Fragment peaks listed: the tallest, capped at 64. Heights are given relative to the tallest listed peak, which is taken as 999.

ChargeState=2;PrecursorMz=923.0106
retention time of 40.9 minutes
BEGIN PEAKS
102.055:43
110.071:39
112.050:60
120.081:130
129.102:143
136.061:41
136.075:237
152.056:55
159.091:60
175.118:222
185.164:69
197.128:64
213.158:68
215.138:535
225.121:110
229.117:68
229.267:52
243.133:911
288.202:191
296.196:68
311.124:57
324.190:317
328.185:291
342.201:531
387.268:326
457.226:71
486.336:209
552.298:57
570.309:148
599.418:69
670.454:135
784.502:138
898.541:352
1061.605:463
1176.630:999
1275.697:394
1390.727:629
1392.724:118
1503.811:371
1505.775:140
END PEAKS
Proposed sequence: ELVLDVDYNNALVVIR
P(correct): 0.99
Elemental formula: C83H137N21O26
Mass error: +1.2 ppm
Intensity explained: 88%
Bonds covered: 14 of 15
Protein's organism: Vibrio cholerae
Fragment assignments:
- 175.118: y1
- 288.202: y2
- 387.268: y3
- 486.336: y4
- 599.418: y5
- 670.454: y6
- 784.502: y7
- 898.541: y8
- 1061.605: y9
- 1176.630: y10
- 1275.697: y11
- 1390.727: y12
- 1503.811: y13
- 243.133: b2
- 342.201: b3
- 570.309: b5
- 225.121: b2-H2O
- 324.190: b3-H2O
- 552.298: b5-H2O
- 102.055: a1
- 215.138: a2
- 185.164: LV-CO internal
- 213.158: LV internal
- 229.117: LD internal
- 328.185: VLD internal
- 136.075: imm. Y

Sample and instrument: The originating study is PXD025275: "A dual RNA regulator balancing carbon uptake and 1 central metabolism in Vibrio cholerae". Sample source (organism): Vibrio cholerae O1 biovar El Tor str. N16961. Digestion: trypsin. The instrument in this experiment was Q Exactive Plus; ions were fragmented by HCD.